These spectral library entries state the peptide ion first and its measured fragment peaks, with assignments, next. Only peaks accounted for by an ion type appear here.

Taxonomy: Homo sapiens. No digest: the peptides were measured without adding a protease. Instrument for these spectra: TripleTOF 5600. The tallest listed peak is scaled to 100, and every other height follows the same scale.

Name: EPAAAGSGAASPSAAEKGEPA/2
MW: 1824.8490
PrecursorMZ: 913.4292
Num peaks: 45
187.111 37 y2
199.111 7 a2
209.094 13 b2-18
238.121 8 internal ASP-18
240.136 25 internal PAA
256.131 10 internal ASP
280.131 27 b3-18
297.156 6 internal EKG-18
311.174 9 internal PAAA
315.168 14 internal EKG
327.168 11 internal AASP
351.168 100 b4-18
369.181 19 b4
412.218 7 a5
422.205 56 b5-18
440.210 12 b5
444.207 7 internal EKGE
456.210 22 internal PSAAE
479.224 32 b6-18
497.235 9 b6
501.266 26 y5
566.249 16 b7-18
584.266 11 b7
584.298 20 y13-18^2
623.271 15 b8-18
630.307 12 y6
641.293 7 b8
694.307 20 b9-18
701.344 12 y7
712.315 11 b9
765.355 11 b10-18
783.356 10 b10
852.373 13 b11-18
870.393 12 b11
956.464 54 y10
1043.502 19 y11
1114.545 12 y12
1185.573 11 y13
1242.586 26 y14
1329.639 7 y15
1368.621 8 y16-18
1386.630 42 y16
1457.665 27 y17
1639.754 14 b19
1825.849 53 precursor
Est. probability: 0.99